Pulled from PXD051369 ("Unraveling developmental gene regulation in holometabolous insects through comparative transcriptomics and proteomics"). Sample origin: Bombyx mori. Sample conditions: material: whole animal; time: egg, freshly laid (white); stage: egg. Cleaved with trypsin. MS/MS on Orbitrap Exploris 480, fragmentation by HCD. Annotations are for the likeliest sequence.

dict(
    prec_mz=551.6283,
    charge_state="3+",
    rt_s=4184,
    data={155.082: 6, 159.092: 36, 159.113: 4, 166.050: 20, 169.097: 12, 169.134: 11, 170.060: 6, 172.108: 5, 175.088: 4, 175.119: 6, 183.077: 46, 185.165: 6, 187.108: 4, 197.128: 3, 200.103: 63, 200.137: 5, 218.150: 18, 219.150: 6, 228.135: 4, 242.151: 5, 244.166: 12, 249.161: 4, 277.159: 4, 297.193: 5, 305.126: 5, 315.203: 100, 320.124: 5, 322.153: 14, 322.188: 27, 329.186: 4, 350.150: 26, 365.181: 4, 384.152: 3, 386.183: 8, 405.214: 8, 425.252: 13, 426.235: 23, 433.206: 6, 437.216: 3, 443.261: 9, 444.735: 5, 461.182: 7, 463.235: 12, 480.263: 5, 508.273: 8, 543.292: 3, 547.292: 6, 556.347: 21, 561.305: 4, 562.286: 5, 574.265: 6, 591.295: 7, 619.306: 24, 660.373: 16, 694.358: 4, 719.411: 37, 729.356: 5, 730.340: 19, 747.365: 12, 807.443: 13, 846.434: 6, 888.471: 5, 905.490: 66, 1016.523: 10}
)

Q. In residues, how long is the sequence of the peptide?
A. Its length is 15 residues.

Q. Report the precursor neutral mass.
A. A neutral mass of 1651.863 Da follows from (m/z − 1.00728) × 3.

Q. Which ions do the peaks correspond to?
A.
  218.150 y2
  562.286 y5
  619.306 y6
  747.365 y7
  846.434 y8
  547.292 b5
  660.373 b6
  807.443 b7
  329.186 y3-H2O
  729.356 y7-H2O
  730.340 y7-NH3
  365.181 y7-H2O^2+

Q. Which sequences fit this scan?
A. VKGDFIFVQGSQEAK [confident]

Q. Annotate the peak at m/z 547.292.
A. Assignment for m/z 547.292: b5, i.e. the first 5 residues (VKGDF), charge 1+.